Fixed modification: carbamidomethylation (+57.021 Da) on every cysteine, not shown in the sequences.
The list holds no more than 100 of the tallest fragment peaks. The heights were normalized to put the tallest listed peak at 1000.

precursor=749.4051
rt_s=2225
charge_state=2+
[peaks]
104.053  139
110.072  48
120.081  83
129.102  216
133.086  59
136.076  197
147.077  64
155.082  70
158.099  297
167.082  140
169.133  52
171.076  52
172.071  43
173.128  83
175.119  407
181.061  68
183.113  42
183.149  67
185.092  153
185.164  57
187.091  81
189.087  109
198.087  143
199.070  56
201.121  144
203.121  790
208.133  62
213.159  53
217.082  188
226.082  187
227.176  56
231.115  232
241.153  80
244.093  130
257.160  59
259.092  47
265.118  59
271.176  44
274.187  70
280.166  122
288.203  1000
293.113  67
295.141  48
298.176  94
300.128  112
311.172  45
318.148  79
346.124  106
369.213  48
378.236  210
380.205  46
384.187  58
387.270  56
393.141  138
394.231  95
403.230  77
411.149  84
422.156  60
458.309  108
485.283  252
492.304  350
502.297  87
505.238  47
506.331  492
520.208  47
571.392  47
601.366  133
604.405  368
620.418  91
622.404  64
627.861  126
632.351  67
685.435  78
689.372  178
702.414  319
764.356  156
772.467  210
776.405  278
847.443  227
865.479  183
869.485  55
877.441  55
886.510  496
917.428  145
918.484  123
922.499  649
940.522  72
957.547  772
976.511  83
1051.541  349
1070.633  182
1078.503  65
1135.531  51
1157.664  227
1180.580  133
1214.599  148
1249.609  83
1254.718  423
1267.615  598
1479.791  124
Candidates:
  QDPSLANSNIALVR, confident, 99%
Modifications: none
Formula: C63H108N20O22
Theoretical neutral mass: 1496.7947 Da
Matched intensity: 25%
Protein match: Methyltransferase type 11 domain-containing protein (LOC112287350, A0A2K1JXE7)
Position in protein: 251-264
Assignments:
y1+ +R	175.119
y2+ +V	274.187
y3+ +L	387.270
y4+ +A	458.309
y5+ +I	571.392
y6+ +N	685.435
y7+ +S	772.467
y8+ +N	886.510
y9+ +A	957.547
y10+ +L	1070.633
y11+ +S	1157.664
y12+ +P	1254.718
y12++	627.861
b2+ +QD	244.093
y2-NH3+	257.160
y8-NH3+	869.485
y9-NH3+	940.522
b2-H2O+	226.082
b4-NH3+	411.149
PSL-H2O internal	280.166
PSL internal	298.176
PSLA internal	369.213
Probably mixed in: MVSEEGYTVVDIR [z=2] - b2+ 231.115, y2+ 288.203, b3+ 318.148, y3+ 403.230, y4+ 502.297, y5+ 601.366, y6+ 702.414, y7+ 865.479, y8+ 922.499, y9+ 1051.541, y10+ 1180.580, y11+ 1267.615

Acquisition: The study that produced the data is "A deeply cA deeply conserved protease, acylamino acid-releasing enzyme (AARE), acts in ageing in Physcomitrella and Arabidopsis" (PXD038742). Sample conditions: organism: Physcomitrella patens. The digest was prepared with trypsin. Data acquired on Q Exactive.